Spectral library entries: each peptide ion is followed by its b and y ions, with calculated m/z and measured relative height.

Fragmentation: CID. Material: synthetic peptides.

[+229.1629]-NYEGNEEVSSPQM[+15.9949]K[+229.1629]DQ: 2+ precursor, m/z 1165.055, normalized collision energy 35
507.276	5	b2
619.361	5	y3
636.319	21	b3
807.383	16	b5
936.426	16	b6
991.508	37	y6
993.452	5	y15(2+)
1034.506	11	b14(2+)
1065.469	47	b7
1078.540	11	y7
1092.020	100	b15(2+)
1251.569	21	b9
1264.641	11	y9
1338.601	26	b10
1693.790	5	y13

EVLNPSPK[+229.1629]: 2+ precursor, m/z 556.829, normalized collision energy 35
229.118	6	b2
329.210	16	y4(2+)
342.202	4	b3
376.276	7	y1
386.232	14	y5(2+)
442.774	10	y6(2+)
456.245	29	b4
473.328	32	y2
492.308	1	y7(2+)
640.330	6	b6
657.413	100	y4
771.456	10	y5
884.540	2	y6

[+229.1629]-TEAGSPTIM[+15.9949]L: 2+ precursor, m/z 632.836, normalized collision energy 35
279.137	48	y2
392.221	6	y3
460.260	4	b2
493.269	9	y4
531.298	6	b3
588.319	7	b4
590.322	38	y5
675.351	45	b5
677.354	3	y6
734.375	3	y7
805.412	3	y8
873.452	9	b7
986.536	100	b8

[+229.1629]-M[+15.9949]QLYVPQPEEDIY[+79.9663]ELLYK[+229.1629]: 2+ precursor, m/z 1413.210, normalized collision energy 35
505.264	7	b2
539.339	14	y2
618.348	15	b3
652.423	9	y3
747.870	1	y9(2+)
765.507	7	y4
781.412	48	b4
860.918	2	y11(2+)
880.480	100	b5
894.550	4	y5
973.474	1	y13(2+)
977.533	2	b6
1023.008	6	y14(2+)
1104.539	3	y15(2+)
1105.591	29	b7
1137.579	8	y6
1161.081	4	y16(2+)
1202.644	2	b8
1225.111	4	y17(2+)
1250.663	21	y7
1331.687	11	b9
1365.690	86	y8
1460.729	5	b10
1494.733	6	y9
1575.756	6	b11
1623.776	5	y10
1688.840	4	b12
1720.828	36	y11
1848.887	33	y12
1931.870	3	b13
1945.940	88	y13

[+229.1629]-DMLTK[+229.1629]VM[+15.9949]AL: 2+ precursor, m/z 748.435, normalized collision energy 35
345.197	33	b1
476.238	17	b2
524.317	50	b5(2+)
573.852	100	b6(2+)
589.322	17	b3
647.369	100	b7(2+)
682.888	67	b8(2+)
907.548	17	y6
1151.673	17	y8

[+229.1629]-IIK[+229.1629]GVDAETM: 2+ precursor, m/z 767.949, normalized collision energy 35
343.254	7	b1
456.338	3	b2
485.347	7	b5(2+)
542.860	100	b6(2+)
578.379	11	b7(2+)
642.900	46	b8(2+)
693.424	22	b9(2+)
722.303	1	y7
813.596	3	b3
969.686	1	b5
1079.560	5	y8
1084.713	2	b6
1155.750	1	b7
1192.645	8	y9
1284.793	2	b8

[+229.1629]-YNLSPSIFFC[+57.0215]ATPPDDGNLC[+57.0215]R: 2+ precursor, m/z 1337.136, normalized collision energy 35
393.234	3	b1
448.234	1	y3
507.276	17	b2
619.298	89	y5
620.361	36	b3
707.393	45	b4
734.325	55	y6
804.445	1	b5
849.352	10	y7
891.477	12	b6
935.417	1	y16(2+)
946.405	9	y8
983.943	6	y17(2+)
1004.561	24	b7
1027.459	3	y18(2+)
1043.458	100	y9
1144.505	19	y10
1151.630	20	b8
1215.542	12	y11
1298.698	21	b9
1375.573	15	y12
1458.729	12	b10
1522.641	15	y13
1529.766	19	b11
1630.814	67	b12
1669.710	27	y14
1727.866	2	b13
1782.794	5	y15
1869.826	4	y16
1939.946	17	b15
1966.879	40	y17

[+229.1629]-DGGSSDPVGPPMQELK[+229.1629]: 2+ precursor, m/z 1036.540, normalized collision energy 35
345.197	5	b1
376.276	6	y1
459.240	1	b3
489.360	4	y2
546.272	2	b4
618.402	2	y3
633.304	4	b5
720.392	3	y11(2+)
746.461	3	y4
748.331	100	b6
845.384	3	b7
864.445	3	y15(2+)
877.501	2	y5
944.452	17	b8
974.554	5	y6
1001.474	13	b9
1071.607	19	y7
1128.628	31	y8
1227.697	2	y9
1324.750	87	y10
1326.620	5	b12
1439.777	2	y11
1454.678	1	b13
1526.809	1	y12
1583.721	3	b14
1696.805	3	b15
1727.884	5	y15

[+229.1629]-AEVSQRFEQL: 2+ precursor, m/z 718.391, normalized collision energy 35
301.207	18	b1
430.250	53	b2
450.759	38	b6(2+)
524.293	12	b7(2+)
529.318	32	b3
588.814	100	b8(2+)
616.350	21	b4
652.843	65	b9(2+)
692.373	9	y5
744.409	18	b5
820.431	6	y6
900.510	3	b6
907.463	29	y7
1006.532	44	y8
1135.574	26	y9
1176.621	9	b8

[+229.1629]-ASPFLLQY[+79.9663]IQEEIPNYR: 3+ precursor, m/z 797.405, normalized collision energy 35
338.182	2	y2
388.239	2	b2
452.225	1	y3
485.292	3	b3
524.757	1	y8(2+)
549.278	100	y4
581.299	2	y9(2+)
632.361	7	b4
662.362	18	y5
702.813	2	y10(2+)
745.445	11	b5
766.843	12	y11(2+)
791.405	2	y6
823.385	1	y12(2+)
858.529	12	b6
879.927	1	y13(2+)
920.447	7	y7
953.461	1	y14(2+)
986.587	9	b7
1045.503	1	y16(2+)
1048.506	4	y8
1161.590	1	y9
1229.617	5	b8
1342.701	12	b9
1470.760	6	b10

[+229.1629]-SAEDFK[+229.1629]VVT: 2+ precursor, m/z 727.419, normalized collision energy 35
317.202	2	b1
388.239	2	b2
517.282	5	b3
568.821	22	b6(2+)
569.321	9	y8(2+)
618.355	45	b7(2+)
632.309	37	b4
667.890	100	b8(2+)
675.460	3	y4
779.377	2	b5
822.529	28	y5
937.556	5	y6
1066.598	2	y7
1137.635	4	y8

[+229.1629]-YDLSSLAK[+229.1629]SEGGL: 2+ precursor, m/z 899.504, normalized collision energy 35
393.234	12	b1
410.242	2	y6(2+)
462.219	2	y5
508.260	71	b2
589.335	2	y10(2+)
621.345	18	b3
668.897	61	b8(2+)
703.390	9	y12(2+)
708.377	15	b4
712.414	26	b9(2+)
776.935	100	b10(2+)
795.409	16	b5
805.445	43	b11(2+)
819.477	35	y6
833.956	94	b12(2+)
908.493	9	b6
979.530	18	b7
1003.599	12	y8
1090.631	19	y9
1177.663	29	y10
1290.747	47	y11
1336.788	2	b8
1405.774	16	y12

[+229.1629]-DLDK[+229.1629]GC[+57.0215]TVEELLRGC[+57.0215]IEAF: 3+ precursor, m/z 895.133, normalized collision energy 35
345.197	20	b1
458.281	6	b2
465.787	6	b4(2+)
494.297	3	b5(2+)
573.308	54	b3
574.313	26	b6(2+)
624.837	20	b7(2+)
674.371	20	b8(2+)
738.892	43	b9(2+)
803.413	40	b10(2+)
852.403	14	y7
859.955	26	b11(2+)
877.416	17	y15(2+)
916.497	17	b12(2+)
965.487	11	y8
987.588	3	b5
994.548	20	b13(2+)
1056.045	100	y16(2+)
1078.571	17	y9
1103.074	9	b15(2+)
1113.558	6	y17(2+)
1147.618	6	b6
1159.616	20	b16(2+)
1170.100	34	y18(2+)
1207.614	14	y10
1224.137	37	b17(2+)
1259.656	14	b18(2+)
1336.657	11	y11
1435.725	3	y12
1536.773	3	y13

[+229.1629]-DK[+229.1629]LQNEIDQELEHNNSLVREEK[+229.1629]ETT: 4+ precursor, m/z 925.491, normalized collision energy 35
345.197	41	b1
351.731	3	b2(2+)
408.273	4	b3(2+)
445.256	5	y9(3+)
472.302	12	b4(2+)
474.266	2	y10(3+)
529.324	21	b5(2+)
561.304	4	y7(2+)
593.845	58	b6(2+)
610.838	1	y8(2+)
650.387	18	b7(2+)
667.380	2	y9(2+)
676.690	1	y15(3+)
684.365	5	b13(3+)
702.455	6	b2
707.414	76	y4
710.896	6	y10(2+)
719.704	5	y16(3+)
722.379	5	b14(3+)
760.394	67	b15(3+)
762.391	6	y17(3+)
767.917	8	y11(2+)
771.930	19	b9(2+)
789.404	18	b16(3+)
800.733	7	y18(3+)
815.539	14	b3
824.939	16	y12(2+)
827.099	6	b17(3+)
836.456	50	y5
838.428	12	y19(3+)
860.122	6	b18(3+)
881.442	5	y20(3+)
892.993	25	b11(2+)
893.468	100	y13(2+)
912.156	7	b19(3+)
943.598	8	b4
955.170	6	b20(3+)
957.990	38	y14(2+)
962.142	2	y22(3+)
965.499	6	y6
998.184	14	b21(3+)
1014.532	37	y15(2+)
1026.044	7	b13(2+)
1057.641	4	b5
1079.053	20	y16(2+)
1083.066	7	b14(2+)
1117.270	2	b22(3+)
1118.923	22	y24(3+)
1121.600	5	y7
1140.087	3	b15(2+)
1143.082	45	y17(2+)
1160.284	6	b23(3+)
1183.603	4	b16(2+)
1186.683	6	b6
1200.596	37	y18(2+)
1220.668	1	y8
1240.145	3	b17(2+)
1257.138	11	y19(2+)
1289.679	4	b18(2+)
1299.767	5	b7
1321.659	7	y20(2+)
1333.752	1	y9
1378.680	7	y21(2+)
1414.794	12	b8
1420.785	1	y10
1499.252	1	y23(2+)
1534.827	1	y11
1542.853	1	b9
1648.870	3	y12
1671.895	1	b10
1677.881	2	y24(2+)
1914.022	1	b12
1914.972	1	y14